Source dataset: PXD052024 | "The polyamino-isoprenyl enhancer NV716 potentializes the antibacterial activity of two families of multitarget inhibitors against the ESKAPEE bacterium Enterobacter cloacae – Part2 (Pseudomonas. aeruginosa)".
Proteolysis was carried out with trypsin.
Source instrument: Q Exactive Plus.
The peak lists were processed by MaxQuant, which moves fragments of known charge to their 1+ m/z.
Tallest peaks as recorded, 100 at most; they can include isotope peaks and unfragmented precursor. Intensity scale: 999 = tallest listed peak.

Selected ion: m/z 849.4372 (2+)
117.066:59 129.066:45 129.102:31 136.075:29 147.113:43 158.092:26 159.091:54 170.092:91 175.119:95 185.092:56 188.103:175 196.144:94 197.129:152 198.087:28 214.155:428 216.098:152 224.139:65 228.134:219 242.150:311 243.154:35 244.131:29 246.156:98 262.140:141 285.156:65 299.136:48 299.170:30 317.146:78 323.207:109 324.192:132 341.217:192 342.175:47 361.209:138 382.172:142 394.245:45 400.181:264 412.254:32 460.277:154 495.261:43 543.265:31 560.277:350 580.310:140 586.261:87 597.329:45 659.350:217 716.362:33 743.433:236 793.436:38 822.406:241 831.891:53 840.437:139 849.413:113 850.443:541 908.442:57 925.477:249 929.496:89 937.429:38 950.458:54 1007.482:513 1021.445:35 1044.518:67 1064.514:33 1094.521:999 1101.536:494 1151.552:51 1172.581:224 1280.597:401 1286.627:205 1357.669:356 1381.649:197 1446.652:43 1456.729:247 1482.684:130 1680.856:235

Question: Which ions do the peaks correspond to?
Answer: 147.113 y1 +K | 262.140 y2 +D | 361.209 y3 +V | 460.277 y4 +V | 743.433 y7 +PSV | 929.496 y8 +E(cam) | 1044.518 y9 +D | 1101.536 y10 +G | 1172.581 y11 +A | 1286.627 y12 +N | 1357.669 y13 +A | 1456.729 y14 +V | 242.150 b2 +QI | 341.217 b3 +V | 412.254 b4 +A | 597.329 b6 +NA | 129.102 y1-18 | 244.131 y2-18 | 224.139 b2-18 | 323.207 b3-18 | 324.192 b3-17 | 394.245 b4-18 | 580.310 b6-17 | 937.429 b9-18 | 214.155 a2 | 840.437 prec-18(2+) | 285.156 internal VAN | 243.154 b2 M+1

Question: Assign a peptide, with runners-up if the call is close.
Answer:
#1 QIVANAGDE(cam)PSVVVDK	85%

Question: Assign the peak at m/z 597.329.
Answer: The annotation at m/z 597.329 is b6, which stands for the first 6 residues (QIVANA), charge 1+.

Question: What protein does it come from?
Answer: Chaperonin GroEL (groEL, P30718), residues 453 to 468.

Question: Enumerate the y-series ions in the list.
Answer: y1, y2, y3, y4, y7, y8, y9, y10, y11, y12, y13 and y14.

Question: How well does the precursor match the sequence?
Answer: The theoretical value, m/z 849.4389, yields a relative error of -2.0 ppm.